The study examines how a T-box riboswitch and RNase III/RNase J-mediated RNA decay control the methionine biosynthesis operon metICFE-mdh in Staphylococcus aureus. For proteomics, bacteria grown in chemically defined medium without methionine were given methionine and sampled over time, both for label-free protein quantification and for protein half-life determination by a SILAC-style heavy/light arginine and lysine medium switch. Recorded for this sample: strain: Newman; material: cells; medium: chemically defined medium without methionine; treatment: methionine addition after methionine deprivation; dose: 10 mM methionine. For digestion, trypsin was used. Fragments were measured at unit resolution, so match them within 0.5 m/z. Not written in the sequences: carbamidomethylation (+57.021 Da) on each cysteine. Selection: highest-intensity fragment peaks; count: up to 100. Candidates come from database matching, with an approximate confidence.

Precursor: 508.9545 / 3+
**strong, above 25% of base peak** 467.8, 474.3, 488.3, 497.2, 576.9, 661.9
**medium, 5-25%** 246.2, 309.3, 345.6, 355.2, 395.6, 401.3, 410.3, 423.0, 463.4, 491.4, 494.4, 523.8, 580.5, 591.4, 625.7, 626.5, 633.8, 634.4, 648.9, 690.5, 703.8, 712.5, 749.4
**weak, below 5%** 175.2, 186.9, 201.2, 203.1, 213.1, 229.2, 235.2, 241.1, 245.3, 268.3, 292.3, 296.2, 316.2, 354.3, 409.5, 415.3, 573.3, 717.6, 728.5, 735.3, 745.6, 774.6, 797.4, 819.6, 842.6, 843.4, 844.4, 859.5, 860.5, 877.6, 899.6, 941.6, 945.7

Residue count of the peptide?
A total of 13 residues.

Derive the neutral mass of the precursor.
1523.842 Da, from (m/z − 1.00728) × 3.

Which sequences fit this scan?
- TTYLTPLSDK(+8)IEK(+8) 98%

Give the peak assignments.
735.3 -> y6 | 523.8 -> y9++ +TPL | 580.5 -> y10++ +L | 661.9 -> y11++ +Y | 712.5 -> y12++ +T | 203.1 -> b2 +TT | 497.2 -> b9++ | 859.5 -> b8-H2O | 175.2 -> a2 | 860.5 -> b8-H2O isotope

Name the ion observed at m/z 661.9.
m/z 661.9 is y11++: the last 11 residues (YLTPLSDKIEK), charge 2+.

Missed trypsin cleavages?
Zero missed sites.

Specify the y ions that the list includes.
y6, y9, y10, y11 and y12.

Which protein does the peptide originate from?
Riboflavin biosynthesis protein (ribF, A0A0H3K8A3), residues 72 to 84.